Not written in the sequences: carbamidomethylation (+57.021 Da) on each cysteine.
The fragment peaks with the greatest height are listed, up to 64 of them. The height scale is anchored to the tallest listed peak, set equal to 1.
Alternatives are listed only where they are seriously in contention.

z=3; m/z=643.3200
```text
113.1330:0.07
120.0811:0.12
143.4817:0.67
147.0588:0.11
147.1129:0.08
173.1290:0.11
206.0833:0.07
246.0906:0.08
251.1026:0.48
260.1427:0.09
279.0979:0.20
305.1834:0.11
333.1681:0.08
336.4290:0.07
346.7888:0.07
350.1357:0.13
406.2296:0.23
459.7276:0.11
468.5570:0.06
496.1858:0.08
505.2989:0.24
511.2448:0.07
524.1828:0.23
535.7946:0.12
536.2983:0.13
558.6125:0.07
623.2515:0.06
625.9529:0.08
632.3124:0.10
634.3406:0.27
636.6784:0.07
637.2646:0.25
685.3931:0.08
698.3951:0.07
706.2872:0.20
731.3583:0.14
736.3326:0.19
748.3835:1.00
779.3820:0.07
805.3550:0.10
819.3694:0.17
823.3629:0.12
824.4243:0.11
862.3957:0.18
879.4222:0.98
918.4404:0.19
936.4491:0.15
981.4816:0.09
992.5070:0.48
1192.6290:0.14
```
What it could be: unknown
Measured neutral mass: 1926.938 Da

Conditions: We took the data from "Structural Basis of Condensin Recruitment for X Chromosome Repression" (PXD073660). The sample was taken from Caenorhabditis elegans. Recombinant proteins cross-linked with 0.5 mM BS3, cross-linked bands excised from SDS-PAGE, in-gel trypsin digest; Vanquish Neo with 50 cm µPAC Neo column, 60 min gradient; Orbitrap Ascend DDA, stepped HCD. Sample conditions: treatment: BS3 cross-linking; dose: 0.5 mM BS3; extract: in-gel trypsin digest of cross-linked bands. The peptides result from digestion with trypsin. Analysis was carried out on Orbitrap Ascend.